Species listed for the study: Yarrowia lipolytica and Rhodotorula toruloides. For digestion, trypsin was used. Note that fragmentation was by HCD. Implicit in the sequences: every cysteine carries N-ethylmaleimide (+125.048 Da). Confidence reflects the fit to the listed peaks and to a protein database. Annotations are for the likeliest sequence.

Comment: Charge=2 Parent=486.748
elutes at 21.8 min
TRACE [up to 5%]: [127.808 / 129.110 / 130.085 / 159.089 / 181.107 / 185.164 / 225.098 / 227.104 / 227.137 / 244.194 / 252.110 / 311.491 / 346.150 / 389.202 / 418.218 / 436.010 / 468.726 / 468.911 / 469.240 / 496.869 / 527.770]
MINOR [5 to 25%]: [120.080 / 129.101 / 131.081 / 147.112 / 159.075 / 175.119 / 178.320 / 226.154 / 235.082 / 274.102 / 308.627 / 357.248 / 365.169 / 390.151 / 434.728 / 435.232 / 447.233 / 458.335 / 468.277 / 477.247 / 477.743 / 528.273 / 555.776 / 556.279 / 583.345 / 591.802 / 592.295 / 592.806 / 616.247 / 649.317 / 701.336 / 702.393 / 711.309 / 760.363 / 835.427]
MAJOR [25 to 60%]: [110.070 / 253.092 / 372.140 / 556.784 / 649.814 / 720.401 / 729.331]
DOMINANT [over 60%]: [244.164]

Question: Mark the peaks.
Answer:
* 147.112 = y(1) +K
* 244.164 = y(2) +P
* 357.248 = y(3) +L
* 583.345 = y(5) +PE
* 720.401 = y(6) +H
* 835.427 = y(7) +D
* 418.218 = y(7)(2+)
* 253.092 = b(2) +HD
* 390.151 = b(3) +H
* 616.247 = b(5) +PE
* 308.627 = b(5)(2+)
* 729.331 = b(6) +L
* 365.169 = b(6)(2+)
* 129.101 = y(1)-18
* 130.085 = y(1)-17
* 226.154 = y(2)-18
* 227.137 = y(2)-17
* 468.277 = y(4)-18
* 702.393 = y(6)-18
* 235.082 = b(2)-18
* 372.140 = b(3)-18
* 225.098 = a(2)
* 701.336 = a(6)
* 477.743 = p-18(2+)
* 227.104 = int. PE
* 477.247 = int. HPEL
* 110.070 = immonium H

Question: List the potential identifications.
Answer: HDHPELPK
Estimated confidence: very strong, 99%

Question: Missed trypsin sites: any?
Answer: There are none.

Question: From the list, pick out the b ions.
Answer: b2, b3, b5 and b6.

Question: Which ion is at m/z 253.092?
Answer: m/z 253.092 = b(2); the first 2 residues (HD), charge 1+.